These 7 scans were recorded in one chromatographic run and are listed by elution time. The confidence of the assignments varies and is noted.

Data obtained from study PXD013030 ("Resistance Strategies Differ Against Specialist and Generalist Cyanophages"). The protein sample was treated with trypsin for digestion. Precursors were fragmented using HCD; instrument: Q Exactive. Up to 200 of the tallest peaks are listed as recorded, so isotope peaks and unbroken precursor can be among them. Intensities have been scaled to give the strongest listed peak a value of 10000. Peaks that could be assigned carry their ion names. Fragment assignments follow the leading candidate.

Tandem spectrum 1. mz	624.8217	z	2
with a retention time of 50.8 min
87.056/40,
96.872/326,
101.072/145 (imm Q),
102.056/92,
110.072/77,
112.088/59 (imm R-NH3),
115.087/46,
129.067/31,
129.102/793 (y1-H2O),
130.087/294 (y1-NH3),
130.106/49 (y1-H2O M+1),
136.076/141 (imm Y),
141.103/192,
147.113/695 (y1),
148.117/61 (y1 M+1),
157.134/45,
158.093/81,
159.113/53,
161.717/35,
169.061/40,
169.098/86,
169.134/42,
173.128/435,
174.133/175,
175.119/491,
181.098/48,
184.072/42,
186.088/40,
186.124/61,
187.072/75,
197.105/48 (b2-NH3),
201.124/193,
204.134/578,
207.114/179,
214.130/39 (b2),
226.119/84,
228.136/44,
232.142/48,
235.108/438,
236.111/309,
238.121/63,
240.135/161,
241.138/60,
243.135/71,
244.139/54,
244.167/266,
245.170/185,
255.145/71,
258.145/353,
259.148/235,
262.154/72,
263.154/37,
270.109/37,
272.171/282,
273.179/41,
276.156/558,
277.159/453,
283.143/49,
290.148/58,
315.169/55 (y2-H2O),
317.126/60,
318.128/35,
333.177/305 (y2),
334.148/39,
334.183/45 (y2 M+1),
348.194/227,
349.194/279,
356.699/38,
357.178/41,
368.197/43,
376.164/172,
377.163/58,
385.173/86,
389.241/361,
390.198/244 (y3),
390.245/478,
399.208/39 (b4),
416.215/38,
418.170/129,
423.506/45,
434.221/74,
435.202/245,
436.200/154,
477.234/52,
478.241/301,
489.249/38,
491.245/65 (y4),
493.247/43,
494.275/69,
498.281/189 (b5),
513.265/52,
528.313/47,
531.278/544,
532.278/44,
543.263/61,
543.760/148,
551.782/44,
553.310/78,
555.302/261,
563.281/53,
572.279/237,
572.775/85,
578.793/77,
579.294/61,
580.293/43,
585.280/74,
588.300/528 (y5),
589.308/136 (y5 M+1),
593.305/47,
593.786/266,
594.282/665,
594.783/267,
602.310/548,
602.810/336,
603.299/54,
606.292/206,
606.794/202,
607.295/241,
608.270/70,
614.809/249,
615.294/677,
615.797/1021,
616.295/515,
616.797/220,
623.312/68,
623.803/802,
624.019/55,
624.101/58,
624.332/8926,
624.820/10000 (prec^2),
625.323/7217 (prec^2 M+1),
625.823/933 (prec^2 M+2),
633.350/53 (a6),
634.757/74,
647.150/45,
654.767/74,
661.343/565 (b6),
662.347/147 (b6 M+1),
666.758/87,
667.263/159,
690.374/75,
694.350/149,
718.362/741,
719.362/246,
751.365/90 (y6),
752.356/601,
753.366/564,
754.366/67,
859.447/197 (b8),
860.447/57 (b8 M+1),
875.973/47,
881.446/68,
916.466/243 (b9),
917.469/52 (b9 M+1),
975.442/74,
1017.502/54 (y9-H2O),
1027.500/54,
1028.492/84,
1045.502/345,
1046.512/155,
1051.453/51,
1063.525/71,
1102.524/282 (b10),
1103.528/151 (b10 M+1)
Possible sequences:
1. GRGQVYPTGE(+57.02)K [60%]
2. (+57.02)-GRGQVYPTGEK [10%]
3. other [30%]
The fragments leave the site open.
Observed mass: 1247.629 Da

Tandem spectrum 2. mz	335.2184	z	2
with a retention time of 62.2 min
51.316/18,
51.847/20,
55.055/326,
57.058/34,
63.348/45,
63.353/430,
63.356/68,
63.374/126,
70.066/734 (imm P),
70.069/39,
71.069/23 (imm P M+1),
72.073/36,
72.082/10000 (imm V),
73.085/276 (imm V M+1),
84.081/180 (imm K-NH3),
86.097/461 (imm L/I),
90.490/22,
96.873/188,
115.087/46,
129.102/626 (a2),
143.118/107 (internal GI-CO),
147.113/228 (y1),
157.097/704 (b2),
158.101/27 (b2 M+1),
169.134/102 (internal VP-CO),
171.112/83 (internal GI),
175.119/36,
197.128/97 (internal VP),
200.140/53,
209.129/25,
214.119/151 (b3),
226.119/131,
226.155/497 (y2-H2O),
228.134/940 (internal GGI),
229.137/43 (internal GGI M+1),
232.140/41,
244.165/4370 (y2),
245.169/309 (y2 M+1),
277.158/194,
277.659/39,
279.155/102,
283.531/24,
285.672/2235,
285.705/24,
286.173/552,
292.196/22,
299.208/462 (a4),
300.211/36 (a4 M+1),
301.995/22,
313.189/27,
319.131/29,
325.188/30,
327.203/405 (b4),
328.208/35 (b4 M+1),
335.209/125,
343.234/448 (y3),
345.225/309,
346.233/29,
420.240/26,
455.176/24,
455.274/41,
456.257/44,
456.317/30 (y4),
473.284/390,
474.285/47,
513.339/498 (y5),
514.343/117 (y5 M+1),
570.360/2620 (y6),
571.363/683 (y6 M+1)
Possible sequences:
1. VGGIVPK [99%]
Calculated monoisotopic mass: 668.4221 Da; Intensity explained: 81%; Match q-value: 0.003; Observed mass: 668.422 Da

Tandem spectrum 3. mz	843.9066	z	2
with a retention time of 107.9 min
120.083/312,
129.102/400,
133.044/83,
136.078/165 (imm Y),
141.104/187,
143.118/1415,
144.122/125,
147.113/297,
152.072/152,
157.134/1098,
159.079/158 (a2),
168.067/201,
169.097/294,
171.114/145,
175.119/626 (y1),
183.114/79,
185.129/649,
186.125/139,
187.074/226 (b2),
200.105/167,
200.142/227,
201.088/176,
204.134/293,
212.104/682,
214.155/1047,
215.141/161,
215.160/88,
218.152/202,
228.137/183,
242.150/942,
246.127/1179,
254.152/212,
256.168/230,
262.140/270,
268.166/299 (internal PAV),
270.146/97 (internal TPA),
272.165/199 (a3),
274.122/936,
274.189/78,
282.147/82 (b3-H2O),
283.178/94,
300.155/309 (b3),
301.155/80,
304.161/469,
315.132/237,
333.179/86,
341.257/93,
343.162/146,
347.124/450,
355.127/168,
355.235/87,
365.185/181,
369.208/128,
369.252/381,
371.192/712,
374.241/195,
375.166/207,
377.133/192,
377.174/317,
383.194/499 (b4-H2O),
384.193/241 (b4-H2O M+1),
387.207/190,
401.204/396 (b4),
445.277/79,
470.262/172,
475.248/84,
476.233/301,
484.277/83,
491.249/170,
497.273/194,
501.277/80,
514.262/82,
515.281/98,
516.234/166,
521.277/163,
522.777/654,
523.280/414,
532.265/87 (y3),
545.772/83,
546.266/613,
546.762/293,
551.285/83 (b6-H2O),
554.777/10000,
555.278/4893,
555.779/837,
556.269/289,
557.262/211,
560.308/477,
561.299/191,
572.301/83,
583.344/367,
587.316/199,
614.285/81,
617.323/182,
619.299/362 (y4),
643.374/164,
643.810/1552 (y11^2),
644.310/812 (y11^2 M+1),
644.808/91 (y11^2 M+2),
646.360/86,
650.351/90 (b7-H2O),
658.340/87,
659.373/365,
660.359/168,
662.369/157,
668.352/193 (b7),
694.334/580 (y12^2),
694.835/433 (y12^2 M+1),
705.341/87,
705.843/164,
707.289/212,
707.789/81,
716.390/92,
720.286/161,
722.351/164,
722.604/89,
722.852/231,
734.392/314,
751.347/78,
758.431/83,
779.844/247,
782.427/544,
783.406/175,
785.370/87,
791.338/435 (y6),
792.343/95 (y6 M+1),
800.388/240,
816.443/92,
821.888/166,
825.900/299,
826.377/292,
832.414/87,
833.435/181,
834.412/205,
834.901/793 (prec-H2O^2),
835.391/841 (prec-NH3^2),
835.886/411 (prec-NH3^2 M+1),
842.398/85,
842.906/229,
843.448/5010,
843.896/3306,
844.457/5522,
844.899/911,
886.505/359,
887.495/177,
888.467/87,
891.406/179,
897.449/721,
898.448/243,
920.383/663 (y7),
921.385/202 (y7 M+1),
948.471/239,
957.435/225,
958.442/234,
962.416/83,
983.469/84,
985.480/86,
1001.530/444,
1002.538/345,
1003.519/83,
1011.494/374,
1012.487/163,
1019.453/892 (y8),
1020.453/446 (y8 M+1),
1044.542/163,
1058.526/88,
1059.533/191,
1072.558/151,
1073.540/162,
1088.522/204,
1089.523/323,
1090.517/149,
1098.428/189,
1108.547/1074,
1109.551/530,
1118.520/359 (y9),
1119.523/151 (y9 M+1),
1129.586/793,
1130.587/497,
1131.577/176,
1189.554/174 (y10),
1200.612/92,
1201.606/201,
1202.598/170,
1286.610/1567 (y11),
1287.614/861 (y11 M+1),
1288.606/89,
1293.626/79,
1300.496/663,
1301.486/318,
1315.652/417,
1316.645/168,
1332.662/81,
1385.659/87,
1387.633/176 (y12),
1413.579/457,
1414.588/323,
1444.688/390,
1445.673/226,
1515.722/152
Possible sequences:
1. EGITPAVVEGDSYH(+57.02)R [70%]
2. other [30%]
Observed mass: 1685.799 Da

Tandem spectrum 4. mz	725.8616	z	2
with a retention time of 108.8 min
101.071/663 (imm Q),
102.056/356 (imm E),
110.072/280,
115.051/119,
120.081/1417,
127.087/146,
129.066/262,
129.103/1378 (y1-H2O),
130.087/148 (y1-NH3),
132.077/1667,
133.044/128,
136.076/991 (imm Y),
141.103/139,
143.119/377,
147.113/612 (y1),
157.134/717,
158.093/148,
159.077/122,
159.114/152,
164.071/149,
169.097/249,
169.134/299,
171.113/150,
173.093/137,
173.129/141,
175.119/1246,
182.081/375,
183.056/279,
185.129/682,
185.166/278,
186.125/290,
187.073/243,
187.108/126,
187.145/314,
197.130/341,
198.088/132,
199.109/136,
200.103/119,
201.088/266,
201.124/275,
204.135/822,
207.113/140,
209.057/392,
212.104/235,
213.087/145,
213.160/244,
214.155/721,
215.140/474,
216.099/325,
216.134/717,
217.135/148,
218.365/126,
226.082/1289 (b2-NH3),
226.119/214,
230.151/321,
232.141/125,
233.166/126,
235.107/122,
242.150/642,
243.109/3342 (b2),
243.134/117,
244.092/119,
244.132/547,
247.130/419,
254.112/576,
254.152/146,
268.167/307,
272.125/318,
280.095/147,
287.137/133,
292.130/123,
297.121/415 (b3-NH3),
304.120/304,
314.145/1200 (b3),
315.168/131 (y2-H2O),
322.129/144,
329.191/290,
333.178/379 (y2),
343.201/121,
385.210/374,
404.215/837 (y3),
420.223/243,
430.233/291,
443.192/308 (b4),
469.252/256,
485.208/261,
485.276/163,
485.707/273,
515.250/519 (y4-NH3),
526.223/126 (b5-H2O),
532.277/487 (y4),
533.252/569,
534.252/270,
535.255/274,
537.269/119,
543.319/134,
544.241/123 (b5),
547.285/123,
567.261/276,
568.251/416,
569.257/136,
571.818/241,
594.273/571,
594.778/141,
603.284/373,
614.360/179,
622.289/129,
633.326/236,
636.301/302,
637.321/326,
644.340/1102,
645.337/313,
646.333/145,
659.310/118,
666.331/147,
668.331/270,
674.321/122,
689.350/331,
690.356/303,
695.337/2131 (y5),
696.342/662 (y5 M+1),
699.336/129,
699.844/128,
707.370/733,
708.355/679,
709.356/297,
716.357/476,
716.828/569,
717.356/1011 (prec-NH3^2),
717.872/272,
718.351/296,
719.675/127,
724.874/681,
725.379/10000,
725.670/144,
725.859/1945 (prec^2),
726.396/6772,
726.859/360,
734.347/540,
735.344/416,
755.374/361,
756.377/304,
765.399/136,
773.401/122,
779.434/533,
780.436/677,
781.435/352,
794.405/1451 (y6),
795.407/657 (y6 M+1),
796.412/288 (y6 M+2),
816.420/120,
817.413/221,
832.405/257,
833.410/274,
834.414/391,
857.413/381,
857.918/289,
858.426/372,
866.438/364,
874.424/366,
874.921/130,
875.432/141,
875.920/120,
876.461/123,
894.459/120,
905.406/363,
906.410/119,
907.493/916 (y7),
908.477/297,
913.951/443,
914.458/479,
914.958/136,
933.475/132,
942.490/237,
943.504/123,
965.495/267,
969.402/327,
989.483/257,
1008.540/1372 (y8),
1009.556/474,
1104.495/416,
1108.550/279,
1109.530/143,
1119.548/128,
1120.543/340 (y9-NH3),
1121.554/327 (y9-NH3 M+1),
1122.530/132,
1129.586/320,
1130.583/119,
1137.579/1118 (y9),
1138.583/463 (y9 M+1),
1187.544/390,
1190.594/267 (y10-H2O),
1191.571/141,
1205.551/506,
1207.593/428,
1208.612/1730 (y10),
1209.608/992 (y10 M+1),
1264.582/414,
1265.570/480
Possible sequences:
1. NQAETLVYQAE(+57.02)K [65%]
2. NQAETLVYQAEK(+57.02) [10%]
3. other [25%]
The fragments leave the site open.
Observed mass: 1449.709 Da

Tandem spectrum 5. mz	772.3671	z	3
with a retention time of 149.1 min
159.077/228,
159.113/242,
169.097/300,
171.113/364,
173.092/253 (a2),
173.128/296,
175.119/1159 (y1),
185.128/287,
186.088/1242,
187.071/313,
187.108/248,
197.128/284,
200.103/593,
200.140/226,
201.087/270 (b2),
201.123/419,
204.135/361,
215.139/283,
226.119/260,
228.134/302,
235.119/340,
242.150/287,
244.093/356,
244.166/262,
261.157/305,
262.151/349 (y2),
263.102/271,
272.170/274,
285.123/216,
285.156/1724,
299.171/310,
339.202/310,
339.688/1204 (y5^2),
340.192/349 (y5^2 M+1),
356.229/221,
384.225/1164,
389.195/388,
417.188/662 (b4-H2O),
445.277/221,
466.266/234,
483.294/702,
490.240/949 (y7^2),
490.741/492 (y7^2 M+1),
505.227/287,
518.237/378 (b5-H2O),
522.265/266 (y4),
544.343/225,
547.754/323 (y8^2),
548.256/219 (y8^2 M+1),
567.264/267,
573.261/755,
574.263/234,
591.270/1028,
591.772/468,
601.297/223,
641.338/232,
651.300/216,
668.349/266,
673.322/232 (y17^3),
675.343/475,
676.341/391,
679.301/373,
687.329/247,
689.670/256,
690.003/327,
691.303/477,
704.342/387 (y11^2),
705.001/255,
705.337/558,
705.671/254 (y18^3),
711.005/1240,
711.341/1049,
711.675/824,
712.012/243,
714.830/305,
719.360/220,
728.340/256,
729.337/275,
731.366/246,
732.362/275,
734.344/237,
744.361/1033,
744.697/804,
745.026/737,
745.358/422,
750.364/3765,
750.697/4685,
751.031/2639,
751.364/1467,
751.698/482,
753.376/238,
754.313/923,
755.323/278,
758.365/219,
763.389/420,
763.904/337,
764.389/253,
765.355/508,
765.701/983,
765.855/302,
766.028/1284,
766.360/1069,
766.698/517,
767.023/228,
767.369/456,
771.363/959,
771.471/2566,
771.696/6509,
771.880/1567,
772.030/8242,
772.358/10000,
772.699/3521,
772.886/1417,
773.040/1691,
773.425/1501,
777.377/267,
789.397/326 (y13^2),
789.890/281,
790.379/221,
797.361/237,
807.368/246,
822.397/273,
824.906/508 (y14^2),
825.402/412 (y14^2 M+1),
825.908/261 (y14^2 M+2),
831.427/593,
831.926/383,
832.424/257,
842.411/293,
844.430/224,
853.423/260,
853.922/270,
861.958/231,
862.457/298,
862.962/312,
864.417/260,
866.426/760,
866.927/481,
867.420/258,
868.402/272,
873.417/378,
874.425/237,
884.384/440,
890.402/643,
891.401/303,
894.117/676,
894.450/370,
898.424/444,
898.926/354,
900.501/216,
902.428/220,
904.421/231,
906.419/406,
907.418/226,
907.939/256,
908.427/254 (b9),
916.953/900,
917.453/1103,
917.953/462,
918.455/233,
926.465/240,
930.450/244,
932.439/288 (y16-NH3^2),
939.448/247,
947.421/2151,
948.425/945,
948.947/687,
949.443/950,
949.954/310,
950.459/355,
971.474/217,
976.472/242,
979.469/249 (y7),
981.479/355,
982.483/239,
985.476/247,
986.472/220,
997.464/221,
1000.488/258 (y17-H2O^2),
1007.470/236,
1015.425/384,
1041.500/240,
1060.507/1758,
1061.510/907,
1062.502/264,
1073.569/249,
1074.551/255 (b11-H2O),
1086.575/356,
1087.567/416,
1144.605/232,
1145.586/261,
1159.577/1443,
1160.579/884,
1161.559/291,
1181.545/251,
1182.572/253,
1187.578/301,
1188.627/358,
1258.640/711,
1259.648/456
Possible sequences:
1. Q(+0.98)APHTMAAVIAEDWDRPYSR [90%]
Calculated monoisotopic mass: 2314.0801 Da; Intensity explained: 8%; Observed mass: 2314.079 Da

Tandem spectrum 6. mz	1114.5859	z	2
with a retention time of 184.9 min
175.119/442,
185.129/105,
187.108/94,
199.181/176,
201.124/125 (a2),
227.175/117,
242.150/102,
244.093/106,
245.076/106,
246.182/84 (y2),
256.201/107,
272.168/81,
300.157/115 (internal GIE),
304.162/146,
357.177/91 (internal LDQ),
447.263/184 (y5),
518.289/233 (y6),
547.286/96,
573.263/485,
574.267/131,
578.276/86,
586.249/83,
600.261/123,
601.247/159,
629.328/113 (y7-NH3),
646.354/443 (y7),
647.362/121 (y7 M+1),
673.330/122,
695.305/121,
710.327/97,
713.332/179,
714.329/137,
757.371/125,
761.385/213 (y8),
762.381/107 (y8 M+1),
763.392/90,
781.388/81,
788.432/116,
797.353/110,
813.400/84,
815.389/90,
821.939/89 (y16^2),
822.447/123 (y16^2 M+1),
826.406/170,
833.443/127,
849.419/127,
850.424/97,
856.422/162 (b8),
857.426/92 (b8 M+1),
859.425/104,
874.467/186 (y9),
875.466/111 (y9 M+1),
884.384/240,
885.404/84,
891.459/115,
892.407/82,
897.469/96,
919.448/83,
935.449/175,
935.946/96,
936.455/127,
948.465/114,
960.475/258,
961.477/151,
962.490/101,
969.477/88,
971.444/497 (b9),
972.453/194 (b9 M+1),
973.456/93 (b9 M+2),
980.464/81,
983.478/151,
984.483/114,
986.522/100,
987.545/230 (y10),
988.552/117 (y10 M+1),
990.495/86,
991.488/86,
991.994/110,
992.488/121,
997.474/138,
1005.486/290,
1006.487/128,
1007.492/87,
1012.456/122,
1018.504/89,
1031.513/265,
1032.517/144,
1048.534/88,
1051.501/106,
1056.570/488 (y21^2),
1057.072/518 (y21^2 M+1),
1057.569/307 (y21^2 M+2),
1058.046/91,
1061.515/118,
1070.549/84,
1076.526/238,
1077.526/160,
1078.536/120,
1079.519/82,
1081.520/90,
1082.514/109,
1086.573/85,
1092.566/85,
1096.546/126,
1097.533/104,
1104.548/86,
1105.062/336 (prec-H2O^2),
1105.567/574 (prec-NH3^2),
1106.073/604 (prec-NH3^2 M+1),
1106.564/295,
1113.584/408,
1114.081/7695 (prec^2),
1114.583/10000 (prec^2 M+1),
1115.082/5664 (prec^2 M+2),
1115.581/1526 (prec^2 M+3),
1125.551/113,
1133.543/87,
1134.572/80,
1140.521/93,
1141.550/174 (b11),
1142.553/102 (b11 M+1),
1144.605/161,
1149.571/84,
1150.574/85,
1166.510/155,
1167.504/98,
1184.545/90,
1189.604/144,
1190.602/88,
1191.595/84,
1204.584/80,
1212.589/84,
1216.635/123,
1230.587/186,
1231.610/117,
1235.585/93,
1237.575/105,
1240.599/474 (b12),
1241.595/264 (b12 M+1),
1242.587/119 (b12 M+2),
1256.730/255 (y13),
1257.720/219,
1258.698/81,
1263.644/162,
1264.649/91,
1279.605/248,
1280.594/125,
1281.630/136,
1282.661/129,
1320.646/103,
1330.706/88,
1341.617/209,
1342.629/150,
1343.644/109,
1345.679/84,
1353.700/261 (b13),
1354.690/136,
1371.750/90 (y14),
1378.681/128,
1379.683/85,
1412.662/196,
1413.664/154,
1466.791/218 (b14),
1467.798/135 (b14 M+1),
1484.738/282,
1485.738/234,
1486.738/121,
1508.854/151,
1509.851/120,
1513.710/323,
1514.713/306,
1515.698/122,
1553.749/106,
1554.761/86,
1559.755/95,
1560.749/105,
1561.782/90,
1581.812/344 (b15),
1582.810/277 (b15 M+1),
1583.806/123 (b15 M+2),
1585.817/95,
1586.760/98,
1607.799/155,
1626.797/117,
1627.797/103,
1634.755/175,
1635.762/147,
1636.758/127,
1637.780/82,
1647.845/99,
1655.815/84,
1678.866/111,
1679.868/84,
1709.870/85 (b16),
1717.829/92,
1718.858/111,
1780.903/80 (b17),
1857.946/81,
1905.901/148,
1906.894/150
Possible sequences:
1. DLGGIERDDGLVLLDQAGGSVK at M+1 [90%]
Calculated monoisotopic mass: 2226.1492 Da; Intensity explained: 63%; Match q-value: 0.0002; Observed mass: 2227.157 Da (M+1 peak)

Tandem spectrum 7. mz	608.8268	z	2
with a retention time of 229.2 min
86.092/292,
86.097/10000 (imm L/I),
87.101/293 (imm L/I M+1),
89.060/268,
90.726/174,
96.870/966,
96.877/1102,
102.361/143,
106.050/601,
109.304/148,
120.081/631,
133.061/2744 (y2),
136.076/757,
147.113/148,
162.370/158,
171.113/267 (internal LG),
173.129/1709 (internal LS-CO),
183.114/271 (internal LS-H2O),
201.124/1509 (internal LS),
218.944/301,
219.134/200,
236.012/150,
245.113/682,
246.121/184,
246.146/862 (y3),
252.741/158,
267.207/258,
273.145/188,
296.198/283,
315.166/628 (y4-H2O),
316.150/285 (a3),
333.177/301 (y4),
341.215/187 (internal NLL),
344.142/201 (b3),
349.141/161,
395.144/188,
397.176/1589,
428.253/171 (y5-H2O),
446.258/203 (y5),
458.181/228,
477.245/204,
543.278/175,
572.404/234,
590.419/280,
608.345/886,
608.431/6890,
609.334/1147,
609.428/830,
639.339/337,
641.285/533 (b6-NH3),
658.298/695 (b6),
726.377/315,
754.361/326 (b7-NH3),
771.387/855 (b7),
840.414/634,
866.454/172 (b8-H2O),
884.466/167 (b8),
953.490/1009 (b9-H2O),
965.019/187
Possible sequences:
1. DN(+0.98)LSNLLLSLGG [95%]
Calculated monoisotopic mass: 1215.6347 Da; Intensity explained: 51%; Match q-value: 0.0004; Observed mass: 1215.639 Da